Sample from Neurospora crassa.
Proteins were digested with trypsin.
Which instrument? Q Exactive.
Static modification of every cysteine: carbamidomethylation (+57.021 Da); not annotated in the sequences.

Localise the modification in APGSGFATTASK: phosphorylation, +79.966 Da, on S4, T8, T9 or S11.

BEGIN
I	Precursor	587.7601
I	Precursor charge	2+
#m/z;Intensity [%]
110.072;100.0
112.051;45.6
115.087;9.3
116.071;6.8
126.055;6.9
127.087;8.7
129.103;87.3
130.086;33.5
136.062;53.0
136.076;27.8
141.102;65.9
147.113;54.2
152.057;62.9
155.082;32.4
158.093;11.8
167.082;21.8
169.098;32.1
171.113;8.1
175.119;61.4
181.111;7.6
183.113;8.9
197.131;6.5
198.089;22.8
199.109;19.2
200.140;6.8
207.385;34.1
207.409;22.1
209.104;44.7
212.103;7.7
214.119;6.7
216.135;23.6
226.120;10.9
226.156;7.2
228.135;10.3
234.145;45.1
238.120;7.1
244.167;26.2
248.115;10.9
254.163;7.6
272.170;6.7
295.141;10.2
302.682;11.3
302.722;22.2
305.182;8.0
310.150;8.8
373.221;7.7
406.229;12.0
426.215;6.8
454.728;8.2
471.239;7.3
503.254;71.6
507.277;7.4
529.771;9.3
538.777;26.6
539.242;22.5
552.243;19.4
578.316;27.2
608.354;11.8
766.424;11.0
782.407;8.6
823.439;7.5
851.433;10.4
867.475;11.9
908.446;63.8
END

Placement on S4 fits y5+ at 507.277, y6+ at 578.316 and y8+ at 782.407; placement on T8 does not. S4 accounts for y4+ at 406.229, y6+ at 578.316 and y8+ at 782.407, which T9 cannot do. S4 fits y2+ at 234.145, y4+ at 406.229 and y6+ at 578.316; the alternative, S11, fails to. APGS[Phospho]GFATTASK, with S4 as the site.

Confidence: 0.99
Annotated peaks:
147.113: y1+
234.145: y2+
305.182: y3+
406.229: y4+
507.277: y5+
578.316: y6+
782.407: y8+
552.243: y11++
169.098: b2+
226.120: b3+
129.103: y1-H2O+
130.086: y1-NH3+
216.135: y2-H2O+
851.433: y9-H3PO4+
426.215: y9-H3PO4++
908.446: y10-H3PO4+
454.728: y10-H3PO4++
503.254: y11-H3PO4++
295.141: b4-H3PO4+
141.102: a2+
538.777: precursor-H3PO4++